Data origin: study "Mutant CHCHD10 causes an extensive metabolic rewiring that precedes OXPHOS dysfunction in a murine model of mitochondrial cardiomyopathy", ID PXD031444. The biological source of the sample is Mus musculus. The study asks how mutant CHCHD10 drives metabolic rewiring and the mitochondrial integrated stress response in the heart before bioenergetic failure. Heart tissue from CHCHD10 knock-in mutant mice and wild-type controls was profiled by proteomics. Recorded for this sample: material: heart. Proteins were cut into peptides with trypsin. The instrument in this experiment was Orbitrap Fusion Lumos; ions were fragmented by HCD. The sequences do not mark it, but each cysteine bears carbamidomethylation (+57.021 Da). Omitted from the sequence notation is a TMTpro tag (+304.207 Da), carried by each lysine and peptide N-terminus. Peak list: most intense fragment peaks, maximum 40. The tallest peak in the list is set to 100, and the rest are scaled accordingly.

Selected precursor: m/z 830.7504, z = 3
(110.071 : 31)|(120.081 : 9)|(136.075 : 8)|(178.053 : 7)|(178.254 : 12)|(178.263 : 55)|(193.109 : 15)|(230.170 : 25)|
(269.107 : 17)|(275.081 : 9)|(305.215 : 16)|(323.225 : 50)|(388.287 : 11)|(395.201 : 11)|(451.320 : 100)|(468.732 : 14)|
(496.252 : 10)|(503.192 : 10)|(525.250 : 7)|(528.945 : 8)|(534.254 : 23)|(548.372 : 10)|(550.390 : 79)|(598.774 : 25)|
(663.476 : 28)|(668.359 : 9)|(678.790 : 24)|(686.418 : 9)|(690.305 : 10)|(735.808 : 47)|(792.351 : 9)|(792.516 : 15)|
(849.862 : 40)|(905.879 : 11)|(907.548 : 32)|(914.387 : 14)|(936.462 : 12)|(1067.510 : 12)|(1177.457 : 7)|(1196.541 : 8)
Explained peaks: y_1 = 451.320; y_2 = 550.390; y_3 = 663.476; y_4 = 792.516; y_5 = 907.548; b_4^2 = 395.201; b_5 = 936.462; b_5^2 = 468.732; b_6 = 1067.510; b_6^2 = 534.254; b_7 = 1196.541; b_7^2 = 598.774; b_8^2 = 678.790; b_9^2 = 735.808; b_10^2 = 792.351; b_11^2 = 849.862; b_12^2 = 914.387; b_6-H2O^2 = 525.250; b_12-NH3^2 = 905.879; int CN = 275.081; int CNLD = 503.192; Imm-H = 110.071; Imm-F = 120.081; intact tag = 305.215
Proposed sequence: HMSEFMECNLDELVK
Match probability: 99%
Other possibilities: nothing close
Modified residues: only the fixed ones
Formula: C95[13C]14H174N22[15N]4O33S3
Calculated monoisotopic mass: 2489.2250 Da
Share of listed intensity explained: 69%
Source protein: Proteasome subunit alpha type-1 (Psma1, Q9R1P4)
Precursor neutral mass: 2489.229 Da
Stretches of unproven order: H1-E4